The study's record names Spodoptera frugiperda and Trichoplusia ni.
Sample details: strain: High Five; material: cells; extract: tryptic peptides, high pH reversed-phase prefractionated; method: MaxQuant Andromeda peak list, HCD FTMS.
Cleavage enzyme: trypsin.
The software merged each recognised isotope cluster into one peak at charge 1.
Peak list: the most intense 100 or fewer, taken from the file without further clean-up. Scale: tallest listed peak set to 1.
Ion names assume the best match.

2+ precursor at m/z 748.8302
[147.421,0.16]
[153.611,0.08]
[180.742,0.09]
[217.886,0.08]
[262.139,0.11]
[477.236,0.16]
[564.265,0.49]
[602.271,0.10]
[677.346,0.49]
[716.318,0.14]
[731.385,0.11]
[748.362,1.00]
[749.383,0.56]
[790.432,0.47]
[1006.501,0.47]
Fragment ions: {"262.139": "y2 +DK", "477.236": "y5 +GSA", "564.265": "y6 +S", "677.346": "y7 +I", "790.432": "y8 +L", "1006.501": "y10 +SE"}
Sequence: ADGSC[Carbamidomethyl]SELISGSADK
Posterior probability: 90%
Mods: carbamidomethylation on C5
Chemical formula: C58H97N17O27S
Source protein: Elongator complex protein 2 (LOC113504443, A0A7E5WQA6)
Taxon: Trichoplusia ni
Residues the ladder does not order: A1-C5, S6-E7, G11-A13, D14-K15